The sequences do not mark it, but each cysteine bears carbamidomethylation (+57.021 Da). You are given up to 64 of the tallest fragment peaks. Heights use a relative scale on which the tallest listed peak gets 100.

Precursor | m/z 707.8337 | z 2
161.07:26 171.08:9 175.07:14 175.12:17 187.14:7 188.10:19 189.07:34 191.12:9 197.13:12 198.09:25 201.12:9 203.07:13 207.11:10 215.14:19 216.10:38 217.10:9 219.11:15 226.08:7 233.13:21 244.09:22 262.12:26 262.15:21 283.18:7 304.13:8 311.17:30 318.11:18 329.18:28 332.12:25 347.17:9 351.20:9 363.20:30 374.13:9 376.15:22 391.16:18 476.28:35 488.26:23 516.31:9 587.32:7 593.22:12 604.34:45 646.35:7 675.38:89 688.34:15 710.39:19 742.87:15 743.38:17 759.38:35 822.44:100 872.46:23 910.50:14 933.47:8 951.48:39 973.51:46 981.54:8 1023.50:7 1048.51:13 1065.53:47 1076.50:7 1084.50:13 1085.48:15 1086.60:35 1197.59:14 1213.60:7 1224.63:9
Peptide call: DSFNEFAQLTSR, probability 99%
Chemical formula: C61H91N17O22 | Mass error: +0.3 ppm | Explained intensity: 49% | Cleavages seen: 10 of 11 | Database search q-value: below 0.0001 | Neutral mass: 1413.653 Da | Residues whose order the peaks leave open: D1-S2
Fragment assignments:
175.07: a2
175.12: y1
187.14: internal-LT-28
191.12: internal-FA-28
197.13: internal-LT-18
203.07: b2
215.14: internal-LT
219.11: internal-FA
226.08: internal-NE-18
244.09: internal-NE
262.12: internal-FN
262.15: y2
332.12: b3-18
347.17: internal-FAQ
363.20: y3
391.16: internal-FNE
476.28: y4
587.32: y5-17
593.22: b5
604.34: y5
675.38: y6
822.44: y7
933.47: y8-18
951.48: y8
1048.51: y9-17
1065.53: y9
Another precursor seems to contribute: NTILTLAAEHGFK/2 at m/z 707.89, with b2 216.10, b3 329.18, y3 351.20, y4 488.26, y6 688.34, y7 759.38, y8 872.46, y9 973.51, y10 1086.60

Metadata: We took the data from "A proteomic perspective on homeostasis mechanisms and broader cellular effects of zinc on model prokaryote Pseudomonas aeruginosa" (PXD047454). The biological source of the sample is Pseudomonas aeruginosa PAO1. Sample details: material: cells; medium: M9 minimal medium; time: 16 h (mid-log phase). The proteins underwent trypsin digestion. The mass spectrometer was Q Exactive.